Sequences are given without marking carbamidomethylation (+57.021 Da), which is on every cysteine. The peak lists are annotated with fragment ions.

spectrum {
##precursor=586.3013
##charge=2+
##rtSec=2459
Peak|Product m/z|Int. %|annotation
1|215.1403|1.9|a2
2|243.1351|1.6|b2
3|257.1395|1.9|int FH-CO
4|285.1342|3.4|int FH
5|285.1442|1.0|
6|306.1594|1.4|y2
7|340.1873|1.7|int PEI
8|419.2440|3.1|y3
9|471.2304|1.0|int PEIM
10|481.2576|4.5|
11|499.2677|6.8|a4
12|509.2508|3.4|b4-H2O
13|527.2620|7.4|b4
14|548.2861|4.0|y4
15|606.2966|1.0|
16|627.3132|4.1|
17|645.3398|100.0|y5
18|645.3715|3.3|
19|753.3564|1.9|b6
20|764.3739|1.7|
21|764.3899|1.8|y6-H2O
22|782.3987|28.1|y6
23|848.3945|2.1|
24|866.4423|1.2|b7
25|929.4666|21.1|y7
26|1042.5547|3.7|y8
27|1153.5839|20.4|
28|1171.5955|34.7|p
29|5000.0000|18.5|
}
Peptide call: EIFHPEIMR
Chance of being right: 99%
Alternative assignments: none found
Formula: C53H82N14O14S | Calculated mass: 1170.5856 Da | Error: +2.1 ppm | Cleavages seen: 7 of 8 | Observed mass: 1170.588 Da

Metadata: The material is from Adineta vaga. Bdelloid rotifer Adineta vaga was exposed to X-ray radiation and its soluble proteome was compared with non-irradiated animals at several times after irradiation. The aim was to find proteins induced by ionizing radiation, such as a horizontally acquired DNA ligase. Experimental condition: material: whole animal soluble protein extract. The proteins had been digested by trypsin. The instrument in this experiment was timsTOF Pro.